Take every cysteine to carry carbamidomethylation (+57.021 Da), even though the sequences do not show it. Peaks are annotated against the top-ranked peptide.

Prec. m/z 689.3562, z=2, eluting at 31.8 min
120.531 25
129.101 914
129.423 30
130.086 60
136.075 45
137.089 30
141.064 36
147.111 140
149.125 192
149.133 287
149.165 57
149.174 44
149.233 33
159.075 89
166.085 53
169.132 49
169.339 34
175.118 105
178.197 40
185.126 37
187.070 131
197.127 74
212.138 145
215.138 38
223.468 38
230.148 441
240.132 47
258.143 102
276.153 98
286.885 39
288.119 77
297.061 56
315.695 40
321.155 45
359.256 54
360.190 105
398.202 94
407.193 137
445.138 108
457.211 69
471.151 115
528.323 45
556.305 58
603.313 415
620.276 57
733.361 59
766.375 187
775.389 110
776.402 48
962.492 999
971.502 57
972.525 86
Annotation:
y1 +K 147.111
y2 +E 276.153
y3 +M 407.193
y5 +PV 603.313
y6 +Y 766.375
y8 +PV 962.492
b2 +GE 187.070
b3 +T 288.119
b7 775.389
b9 +PV 971.502
y1-18 129.101
y1-17 130.086
y2-18 258.143
b4-18 398.202
a2 159.075
int. PV-28 169.132
int. PV 197.127
int. TK-18 212.138
int. TK 230.148
int. PVY 360.190
int. PVME 457.211
int. PVYPV 556.305
imm Y 136.075
Ranking:
  GETKPVYPVMEK: very high
Modified residues: none; Elemental formula: C62H100N14O19S; Precursor mass error: -2.3 ppm; Share of listed intensity explained: 71%; Bond coverage: 8 of 11; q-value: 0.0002; Order taken from the database: G1-E2, P5-V6, P8-V9

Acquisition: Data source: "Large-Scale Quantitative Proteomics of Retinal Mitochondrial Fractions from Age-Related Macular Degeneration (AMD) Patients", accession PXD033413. The sample is from Homo sapiens. Conditions of this sample: material: retinal pigment epithelium, organelle-enriched fraction; clinical group: early AMD (Minnesota Grading System stage 2). Proteolysis: trypsin. The mass spectrometer used for acquisition was Orbitrap Fusion Lumos.